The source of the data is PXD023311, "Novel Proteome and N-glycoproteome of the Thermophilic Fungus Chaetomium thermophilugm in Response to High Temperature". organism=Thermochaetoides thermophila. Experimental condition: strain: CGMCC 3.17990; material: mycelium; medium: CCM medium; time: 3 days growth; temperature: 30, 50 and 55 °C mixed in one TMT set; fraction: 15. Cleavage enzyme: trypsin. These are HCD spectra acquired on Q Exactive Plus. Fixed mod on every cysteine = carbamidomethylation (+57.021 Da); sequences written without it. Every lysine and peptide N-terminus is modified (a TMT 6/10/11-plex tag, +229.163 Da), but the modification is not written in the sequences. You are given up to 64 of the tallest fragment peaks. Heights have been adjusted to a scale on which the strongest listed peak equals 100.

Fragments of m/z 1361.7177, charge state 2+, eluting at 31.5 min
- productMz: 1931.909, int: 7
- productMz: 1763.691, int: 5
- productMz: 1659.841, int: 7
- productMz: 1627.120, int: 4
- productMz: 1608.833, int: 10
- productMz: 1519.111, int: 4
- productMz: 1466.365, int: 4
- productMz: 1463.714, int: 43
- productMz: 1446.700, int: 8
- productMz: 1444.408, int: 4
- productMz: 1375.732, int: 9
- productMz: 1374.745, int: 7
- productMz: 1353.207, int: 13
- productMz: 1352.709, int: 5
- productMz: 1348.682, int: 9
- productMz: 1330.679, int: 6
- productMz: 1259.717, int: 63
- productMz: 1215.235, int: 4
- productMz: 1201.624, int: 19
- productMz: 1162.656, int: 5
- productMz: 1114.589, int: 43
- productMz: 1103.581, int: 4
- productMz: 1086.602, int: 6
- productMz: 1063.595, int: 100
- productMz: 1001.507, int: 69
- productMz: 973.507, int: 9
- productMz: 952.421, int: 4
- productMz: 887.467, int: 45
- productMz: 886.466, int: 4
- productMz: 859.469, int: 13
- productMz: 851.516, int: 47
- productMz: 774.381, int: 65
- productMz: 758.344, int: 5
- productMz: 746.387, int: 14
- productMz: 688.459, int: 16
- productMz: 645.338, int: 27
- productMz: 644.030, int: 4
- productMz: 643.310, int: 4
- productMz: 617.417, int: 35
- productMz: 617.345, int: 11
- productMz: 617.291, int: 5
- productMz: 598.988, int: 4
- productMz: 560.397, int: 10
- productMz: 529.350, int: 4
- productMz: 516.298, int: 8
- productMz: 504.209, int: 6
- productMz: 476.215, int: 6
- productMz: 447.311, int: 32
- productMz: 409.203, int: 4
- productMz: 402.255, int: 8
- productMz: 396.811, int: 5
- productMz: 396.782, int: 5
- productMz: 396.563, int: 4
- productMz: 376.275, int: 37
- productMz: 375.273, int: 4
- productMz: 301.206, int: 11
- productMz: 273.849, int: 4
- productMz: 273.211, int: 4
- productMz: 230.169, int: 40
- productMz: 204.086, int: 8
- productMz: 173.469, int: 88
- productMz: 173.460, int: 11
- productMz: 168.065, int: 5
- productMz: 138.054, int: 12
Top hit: ATNEEINISFDPVPDYAGIAK
Estimated confidence: 0.99
Formula: C117[13C]8H194N26[15N]2O39
Calculated monoisotopic mass: 2721.4267 Da
Matched intensity: 79%
Backbone bonds with an ion: 19 of 20
Residues the ladder does not order: P14-D15
What each peak is: y(1) = 376.275, y(2) = 447.311, y(3) = 560.397, y(4) = 617.417, y(5) = 688.459, y(6) = 851.516, y(8) = 1063.595, y(9) = 1162.656, y(10) = 1259.717, y(11) = 1374.745, y(13) = 1608.833, b(1) = 301.206, b(2) = 402.255, b(3) = 516.298, b(4) = 645.338, b(5) = 774.381, b(6) = 887.467, b(7) = 1001.507, b(8) = 1114.589, b(9) = 1201.624, b(10) = 1348.682, b(11) = 1463.714, b(13) = 1659.841, b(10)-18 = 1330.679, b(11)-17 = 1446.700, a(1) = 273.211, a(4) = 617.345, a(5) = 746.387, a(6) = 859.469, a(7) = 973.507, a(8) = 1086.602, prec-18^2 = 1352.709, prec-17^2 = 1353.207, internal PDYAG = 504.209, internal PDYAGI = 617.291, internal PVPDYA = 643.310, tag ion = 230.169